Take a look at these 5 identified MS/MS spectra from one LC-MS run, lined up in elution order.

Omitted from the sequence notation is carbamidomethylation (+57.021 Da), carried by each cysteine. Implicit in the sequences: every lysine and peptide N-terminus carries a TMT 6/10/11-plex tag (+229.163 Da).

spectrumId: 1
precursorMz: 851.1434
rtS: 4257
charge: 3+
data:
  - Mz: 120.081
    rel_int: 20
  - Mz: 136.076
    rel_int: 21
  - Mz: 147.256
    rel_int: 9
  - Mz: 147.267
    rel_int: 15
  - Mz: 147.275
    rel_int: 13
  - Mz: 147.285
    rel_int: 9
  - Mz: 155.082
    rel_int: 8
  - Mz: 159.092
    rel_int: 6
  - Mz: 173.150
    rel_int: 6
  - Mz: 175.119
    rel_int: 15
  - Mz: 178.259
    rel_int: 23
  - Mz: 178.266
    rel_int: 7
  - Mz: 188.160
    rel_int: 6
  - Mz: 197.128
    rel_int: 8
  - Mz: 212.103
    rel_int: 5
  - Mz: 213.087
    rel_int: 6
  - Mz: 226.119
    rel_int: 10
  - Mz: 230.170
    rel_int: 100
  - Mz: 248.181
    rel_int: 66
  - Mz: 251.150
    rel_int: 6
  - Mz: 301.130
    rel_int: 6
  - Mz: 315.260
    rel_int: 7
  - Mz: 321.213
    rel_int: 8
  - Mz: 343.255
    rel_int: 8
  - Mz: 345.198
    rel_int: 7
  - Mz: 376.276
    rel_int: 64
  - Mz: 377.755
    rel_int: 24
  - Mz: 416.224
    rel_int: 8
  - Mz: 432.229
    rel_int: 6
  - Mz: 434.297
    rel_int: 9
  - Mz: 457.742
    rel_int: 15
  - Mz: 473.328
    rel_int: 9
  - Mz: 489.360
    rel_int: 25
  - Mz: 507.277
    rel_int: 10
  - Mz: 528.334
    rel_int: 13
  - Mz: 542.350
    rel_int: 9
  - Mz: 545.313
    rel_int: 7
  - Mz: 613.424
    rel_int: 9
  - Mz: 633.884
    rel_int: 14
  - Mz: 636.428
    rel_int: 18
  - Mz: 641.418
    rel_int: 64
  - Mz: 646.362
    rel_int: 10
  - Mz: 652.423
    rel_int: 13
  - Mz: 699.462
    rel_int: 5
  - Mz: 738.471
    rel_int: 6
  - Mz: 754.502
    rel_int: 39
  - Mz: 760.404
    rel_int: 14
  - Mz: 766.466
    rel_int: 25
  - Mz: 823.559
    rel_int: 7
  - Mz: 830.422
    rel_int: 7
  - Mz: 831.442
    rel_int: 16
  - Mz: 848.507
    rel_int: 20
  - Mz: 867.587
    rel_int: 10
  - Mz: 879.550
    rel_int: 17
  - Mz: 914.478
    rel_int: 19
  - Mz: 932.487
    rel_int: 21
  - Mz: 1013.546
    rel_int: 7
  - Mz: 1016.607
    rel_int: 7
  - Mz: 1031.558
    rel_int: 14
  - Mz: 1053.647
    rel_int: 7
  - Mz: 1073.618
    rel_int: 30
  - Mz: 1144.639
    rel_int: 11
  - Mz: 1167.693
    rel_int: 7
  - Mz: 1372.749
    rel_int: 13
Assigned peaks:
136.076 immonium Y
230.170 whole tag
345.198 b1+
376.276 y1+
432.229 b2+
489.360 y2+
545.313 b3+
646.362 b4+
652.423 y3+
760.404 b5+
766.466 y4+
831.442 b6+
879.550 y5+
914.478 b7-H2O+
932.487 b7+
1013.546 b8-H2O+
1016.607 y6+
1031.558 b8+
1144.639 b9+
1372.749 b11+
Peptide candidates:
#1 DSITNATVLLDYHLNYLK | high, 99%
Mods: only the fixed ones | Precursor error: -0.6 ppm | Share of listed intensity explained: 41%

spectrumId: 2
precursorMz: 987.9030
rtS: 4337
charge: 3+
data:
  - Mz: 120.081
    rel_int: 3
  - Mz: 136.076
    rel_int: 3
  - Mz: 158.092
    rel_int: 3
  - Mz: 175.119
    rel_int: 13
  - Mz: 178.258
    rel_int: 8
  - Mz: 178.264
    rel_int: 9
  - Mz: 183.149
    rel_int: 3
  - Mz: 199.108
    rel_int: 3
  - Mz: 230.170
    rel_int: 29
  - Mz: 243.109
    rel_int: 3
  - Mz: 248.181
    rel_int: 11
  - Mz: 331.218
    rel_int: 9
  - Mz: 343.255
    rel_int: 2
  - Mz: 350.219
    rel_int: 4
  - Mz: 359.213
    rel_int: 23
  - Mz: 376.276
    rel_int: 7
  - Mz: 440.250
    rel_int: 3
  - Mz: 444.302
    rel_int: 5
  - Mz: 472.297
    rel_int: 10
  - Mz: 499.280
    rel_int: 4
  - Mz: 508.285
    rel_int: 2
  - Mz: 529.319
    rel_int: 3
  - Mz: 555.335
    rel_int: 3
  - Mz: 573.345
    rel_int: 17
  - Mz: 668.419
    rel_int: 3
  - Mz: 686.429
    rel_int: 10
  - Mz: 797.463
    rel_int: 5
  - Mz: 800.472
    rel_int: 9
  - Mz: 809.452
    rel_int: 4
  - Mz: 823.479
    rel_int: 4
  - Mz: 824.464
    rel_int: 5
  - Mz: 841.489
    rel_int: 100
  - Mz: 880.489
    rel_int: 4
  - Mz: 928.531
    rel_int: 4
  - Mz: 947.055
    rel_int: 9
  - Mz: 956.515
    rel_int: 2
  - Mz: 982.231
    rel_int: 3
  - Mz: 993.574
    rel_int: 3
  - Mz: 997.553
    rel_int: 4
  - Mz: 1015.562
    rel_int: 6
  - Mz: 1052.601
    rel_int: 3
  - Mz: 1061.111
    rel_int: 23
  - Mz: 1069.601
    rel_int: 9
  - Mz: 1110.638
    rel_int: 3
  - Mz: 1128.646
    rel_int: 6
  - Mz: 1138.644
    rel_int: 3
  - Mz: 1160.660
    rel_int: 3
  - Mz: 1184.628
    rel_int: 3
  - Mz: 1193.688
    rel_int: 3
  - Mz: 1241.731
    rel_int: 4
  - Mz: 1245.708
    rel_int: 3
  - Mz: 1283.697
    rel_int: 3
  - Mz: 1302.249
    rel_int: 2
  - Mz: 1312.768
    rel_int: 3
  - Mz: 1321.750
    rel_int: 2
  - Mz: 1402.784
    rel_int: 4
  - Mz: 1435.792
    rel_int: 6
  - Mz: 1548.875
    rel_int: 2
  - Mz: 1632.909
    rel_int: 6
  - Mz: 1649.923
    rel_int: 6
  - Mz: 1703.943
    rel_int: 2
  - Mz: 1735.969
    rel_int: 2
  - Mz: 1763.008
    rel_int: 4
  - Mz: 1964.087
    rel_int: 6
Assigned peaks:
158.092 y1-NH3+
175.119 y1+
199.108 PT internal
230.170 whole tag
243.109 NQ internal
331.218 a1+
359.213 b1+
440.250 PTIQ internal
444.302 a2+
472.297 b2+
555.335 b3-H2O+
573.345 b3+
668.419 b4-H2O+
686.429 b4+
800.472 b5+
823.479 y7-H2O+
824.464 y7-NH3+
841.489 y7+
928.531 b6+
947.055 b15++
956.515 y8+
982.231 precursor-NH3+++
997.553 b7-H2O+
1015.562 b7+
1052.601 b17-NH3++
1061.111 b17++
1069.601 y9+
1110.638 b8-H2O+
1128.646 b8+
1138.644 y20++
1184.628 y10+
1241.731 b9+
1245.708 y22++
1283.697 y11+
1302.249 y23++
1312.768 b10+
1632.909 y14-NH3+
1649.923 y14+
1703.943 y15-NH3+
Peptide candidates:
#1 EITINQSLLAPLRVDIDPTIQQVR | high, 99%
Mods: only the fixed ones | Precursor error: +0.3 ppm | Share of listed intensity explained: 77%

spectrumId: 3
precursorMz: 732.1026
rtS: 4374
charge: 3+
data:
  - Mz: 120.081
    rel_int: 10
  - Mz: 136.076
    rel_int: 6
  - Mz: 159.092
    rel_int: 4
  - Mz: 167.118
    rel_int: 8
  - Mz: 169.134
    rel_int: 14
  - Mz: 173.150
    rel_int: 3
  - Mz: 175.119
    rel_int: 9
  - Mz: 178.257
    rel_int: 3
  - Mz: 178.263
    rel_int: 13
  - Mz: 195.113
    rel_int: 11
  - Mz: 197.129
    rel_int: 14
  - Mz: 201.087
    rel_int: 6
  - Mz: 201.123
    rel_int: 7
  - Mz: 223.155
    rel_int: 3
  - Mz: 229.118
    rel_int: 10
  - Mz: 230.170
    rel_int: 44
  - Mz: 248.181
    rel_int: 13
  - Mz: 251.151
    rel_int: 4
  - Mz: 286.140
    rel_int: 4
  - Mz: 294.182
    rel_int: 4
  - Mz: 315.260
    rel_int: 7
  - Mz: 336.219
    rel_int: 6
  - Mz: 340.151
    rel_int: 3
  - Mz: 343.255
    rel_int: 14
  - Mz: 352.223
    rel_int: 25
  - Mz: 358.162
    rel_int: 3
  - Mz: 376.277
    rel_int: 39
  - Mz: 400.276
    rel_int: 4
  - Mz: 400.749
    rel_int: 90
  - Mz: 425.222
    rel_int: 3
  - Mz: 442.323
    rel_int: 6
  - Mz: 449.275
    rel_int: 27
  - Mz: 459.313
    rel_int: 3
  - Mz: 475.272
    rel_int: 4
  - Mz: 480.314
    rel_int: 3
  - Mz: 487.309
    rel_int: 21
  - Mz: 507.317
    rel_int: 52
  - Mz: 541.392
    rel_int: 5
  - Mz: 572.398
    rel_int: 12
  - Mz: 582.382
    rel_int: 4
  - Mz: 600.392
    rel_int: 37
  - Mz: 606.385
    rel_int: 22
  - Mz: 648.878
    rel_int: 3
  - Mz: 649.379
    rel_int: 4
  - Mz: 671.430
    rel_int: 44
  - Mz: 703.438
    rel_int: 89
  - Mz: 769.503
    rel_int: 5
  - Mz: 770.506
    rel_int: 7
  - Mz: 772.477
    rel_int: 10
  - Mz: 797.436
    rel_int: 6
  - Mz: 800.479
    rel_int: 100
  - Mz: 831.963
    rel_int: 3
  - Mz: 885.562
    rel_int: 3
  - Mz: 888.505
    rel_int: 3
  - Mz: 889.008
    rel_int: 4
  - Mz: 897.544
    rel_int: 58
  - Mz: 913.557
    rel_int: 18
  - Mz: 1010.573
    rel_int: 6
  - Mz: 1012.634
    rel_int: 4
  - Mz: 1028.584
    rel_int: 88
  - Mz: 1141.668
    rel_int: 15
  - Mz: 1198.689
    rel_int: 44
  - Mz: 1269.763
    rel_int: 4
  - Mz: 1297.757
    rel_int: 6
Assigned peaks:
167.118 PP-CO internal
169.134 VP-CO internal
195.113 PP internal
197.129 VP internal
201.087 AE internal
201.123 SI internal
229.118 ID internal
230.170 whole tag
286.140 DLG internal
294.182 VPP internal
315.260 a1+
340.151 EID-H2O internal
343.255 b1+
352.223 y4++
358.162 EID internal
376.277 y1+
400.276 b2+
400.749 y5++
425.222 PPVM internal
449.275 y6++
459.313 a3+
487.309 b3+
507.317 y2+
572.398 a4+
582.382 b4-H2O+
600.392 b4+
606.385 y3+
671.430 b5+
703.438 y4+
772.477 a6+
800.479 b6+
885.562 a7+
889.008 y15-H2O++
897.544 y6+
913.557 b7+
1010.573 b8-H2O+
1028.584 b8+
1141.668 b9+
1198.689 b10+
1269.763 a11+
1297.757 b11+
Peptide candidates:
#1 LGSIAEIDLGVPPPVMK | high, 99%
Mods: only the fixed ones | Precursor error: +0.5 ppm | Share of listed intensity explained: 89%

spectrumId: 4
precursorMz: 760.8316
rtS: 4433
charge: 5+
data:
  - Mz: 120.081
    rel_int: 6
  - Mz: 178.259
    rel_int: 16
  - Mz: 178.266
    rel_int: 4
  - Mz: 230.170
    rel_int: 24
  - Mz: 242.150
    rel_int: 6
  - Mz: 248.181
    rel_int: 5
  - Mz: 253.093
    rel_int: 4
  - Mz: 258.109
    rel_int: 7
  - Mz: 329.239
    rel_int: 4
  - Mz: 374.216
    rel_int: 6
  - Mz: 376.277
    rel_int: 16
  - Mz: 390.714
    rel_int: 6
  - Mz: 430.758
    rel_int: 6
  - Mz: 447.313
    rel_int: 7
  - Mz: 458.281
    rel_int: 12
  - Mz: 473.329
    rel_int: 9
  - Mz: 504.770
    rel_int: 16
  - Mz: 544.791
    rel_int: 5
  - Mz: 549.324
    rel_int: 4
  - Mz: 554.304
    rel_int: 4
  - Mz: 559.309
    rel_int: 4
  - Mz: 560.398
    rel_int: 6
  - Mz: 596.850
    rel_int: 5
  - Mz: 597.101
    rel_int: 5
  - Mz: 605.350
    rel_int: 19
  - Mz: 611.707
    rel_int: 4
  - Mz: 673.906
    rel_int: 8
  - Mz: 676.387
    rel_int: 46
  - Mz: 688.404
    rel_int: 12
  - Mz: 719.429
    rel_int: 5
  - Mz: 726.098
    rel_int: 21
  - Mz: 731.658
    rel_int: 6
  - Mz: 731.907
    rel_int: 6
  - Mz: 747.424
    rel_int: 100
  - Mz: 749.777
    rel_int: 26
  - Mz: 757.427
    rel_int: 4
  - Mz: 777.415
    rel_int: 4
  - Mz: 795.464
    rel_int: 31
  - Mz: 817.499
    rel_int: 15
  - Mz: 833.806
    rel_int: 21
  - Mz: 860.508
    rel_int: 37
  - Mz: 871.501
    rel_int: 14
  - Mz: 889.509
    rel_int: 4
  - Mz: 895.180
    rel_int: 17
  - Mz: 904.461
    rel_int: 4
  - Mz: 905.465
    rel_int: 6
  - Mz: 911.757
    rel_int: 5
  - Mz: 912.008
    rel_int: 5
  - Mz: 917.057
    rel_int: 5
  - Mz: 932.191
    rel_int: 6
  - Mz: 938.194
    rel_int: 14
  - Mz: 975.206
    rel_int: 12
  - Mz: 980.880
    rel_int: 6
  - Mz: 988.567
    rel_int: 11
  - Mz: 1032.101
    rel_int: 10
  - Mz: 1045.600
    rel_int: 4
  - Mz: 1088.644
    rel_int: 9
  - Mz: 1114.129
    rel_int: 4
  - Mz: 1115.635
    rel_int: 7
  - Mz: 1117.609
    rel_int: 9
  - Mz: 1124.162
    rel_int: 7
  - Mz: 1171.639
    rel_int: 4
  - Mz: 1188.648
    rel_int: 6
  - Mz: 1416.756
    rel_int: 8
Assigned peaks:
120.081 immonium F
230.170 whole tag
242.150 LQ internal
253.093 DH internal
258.109 QE internal
329.239 b1+
376.277 y1+
447.313 y2+
458.281 b2+
560.398 y3+
605.350 b3+
611.707 y10+++
673.906 y8++
676.387 b4+
688.404 y12+++
719.429 a5+
726.098 y13+++
747.424 b5+
749.777 y14+++
757.427 precursor-NH3^5
777.415 b12++
795.464 y15+++
817.499 y5+
833.806 y16+++
860.508 b6+
871.501 y17+++
895.180 y18+++
917.057 y10++
938.194 y19+++
980.880 y20+++
988.567 b7+
1032.101 y12++
1088.644 y13++
1117.609 b8+
1124.162 y14++
1188.648 b9+
1416.756 b11+
Peptide candidates:
#1 VEFAALQEALDHALTEKEGKDQELAK | high, 99%
Mods: only the fixed ones | Precursor error: +1.0 ppm | Share of listed intensity explained: 77%

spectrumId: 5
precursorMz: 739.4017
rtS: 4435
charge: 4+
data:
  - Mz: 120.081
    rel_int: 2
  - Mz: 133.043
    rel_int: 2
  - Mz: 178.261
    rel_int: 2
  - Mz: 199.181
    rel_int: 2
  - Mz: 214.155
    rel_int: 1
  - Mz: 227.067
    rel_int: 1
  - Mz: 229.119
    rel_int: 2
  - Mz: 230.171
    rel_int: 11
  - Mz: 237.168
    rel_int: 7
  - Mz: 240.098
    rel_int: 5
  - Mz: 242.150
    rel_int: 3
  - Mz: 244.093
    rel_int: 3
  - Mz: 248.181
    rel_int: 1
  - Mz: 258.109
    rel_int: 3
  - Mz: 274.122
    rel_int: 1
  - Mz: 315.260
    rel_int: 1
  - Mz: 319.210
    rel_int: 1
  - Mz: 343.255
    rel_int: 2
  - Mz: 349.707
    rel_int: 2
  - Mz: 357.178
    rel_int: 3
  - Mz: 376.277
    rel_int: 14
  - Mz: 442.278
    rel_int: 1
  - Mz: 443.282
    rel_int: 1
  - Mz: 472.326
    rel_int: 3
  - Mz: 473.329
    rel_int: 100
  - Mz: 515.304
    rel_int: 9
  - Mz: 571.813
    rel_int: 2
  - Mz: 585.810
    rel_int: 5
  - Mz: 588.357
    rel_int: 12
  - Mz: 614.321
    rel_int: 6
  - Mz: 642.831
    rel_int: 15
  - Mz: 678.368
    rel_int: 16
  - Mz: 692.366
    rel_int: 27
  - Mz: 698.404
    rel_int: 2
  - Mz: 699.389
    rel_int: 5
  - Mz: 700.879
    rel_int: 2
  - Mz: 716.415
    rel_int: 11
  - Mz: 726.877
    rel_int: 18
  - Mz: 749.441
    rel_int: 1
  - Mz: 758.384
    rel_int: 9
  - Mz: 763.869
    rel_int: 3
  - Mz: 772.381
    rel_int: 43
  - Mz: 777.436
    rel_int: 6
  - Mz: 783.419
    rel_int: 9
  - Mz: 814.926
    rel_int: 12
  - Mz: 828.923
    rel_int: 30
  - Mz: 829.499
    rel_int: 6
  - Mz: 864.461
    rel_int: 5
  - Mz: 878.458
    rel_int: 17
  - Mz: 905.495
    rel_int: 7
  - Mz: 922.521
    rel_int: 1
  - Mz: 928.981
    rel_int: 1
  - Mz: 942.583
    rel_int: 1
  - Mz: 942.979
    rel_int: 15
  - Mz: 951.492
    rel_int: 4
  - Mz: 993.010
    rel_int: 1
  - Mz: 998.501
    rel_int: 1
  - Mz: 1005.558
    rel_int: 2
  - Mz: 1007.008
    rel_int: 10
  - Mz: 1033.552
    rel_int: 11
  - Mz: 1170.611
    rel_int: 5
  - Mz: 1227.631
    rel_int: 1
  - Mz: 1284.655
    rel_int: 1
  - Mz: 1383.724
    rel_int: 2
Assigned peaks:
133.043 immonium C(cam)
214.155 QL-CO internal
229.119 VE internal
230.171 whole tag
237.168 y2++
240.098 EQ-H2O internal
242.150 QL internal
244.093 QD internal
258.109 EQ internal
274.122 CL internal
315.260 a1+
343.255 b1+
349.707 y4-H2O++
357.178 VEQ internal
376.277 y1+
473.329 y2+
515.304 b3+
585.810 b8++
588.357 y3+
614.321 b9++
642.831 b10++
678.368 b4+
692.366 b11++
698.404 y4-H2O+
699.389 y4-NH3+
716.415 y4+
749.441 a5+
763.869 b12-NH3++
772.381 b12++
777.436 b5+
828.923 b13++
829.499 y5+
878.458 b14++
905.495 b6+
942.583 y6+
942.979 b15++
998.501 b16-NH3++
1005.558 a7+
1007.008 b16++
1033.552 b7+
1170.611 b8+
1227.631 b9+
1284.655 b10+
1383.724 b11+
Peptide candidates:
#1 IGDYVQQHGGVCLVEQLLQDPK | high, 99%
Mods: only the fixed ones | Precursor error: +1.3 ppm | Share of listed intensity explained: 84%

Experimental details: Sample source (organism): Cricetulus griseus. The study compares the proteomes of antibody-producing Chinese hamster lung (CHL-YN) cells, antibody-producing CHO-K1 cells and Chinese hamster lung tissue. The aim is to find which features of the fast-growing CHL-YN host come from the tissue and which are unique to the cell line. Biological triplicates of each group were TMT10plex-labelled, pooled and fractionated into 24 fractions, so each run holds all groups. The sample: tmt channels: CHO-K1-IgG cells, CHL-YN-IgG cells, lung tissue (triplicates); fraction: 12. Digestion enzyme: trypsin. Spectra were recorded on Orbitrap Fusion Lumos using HCD fragmentation.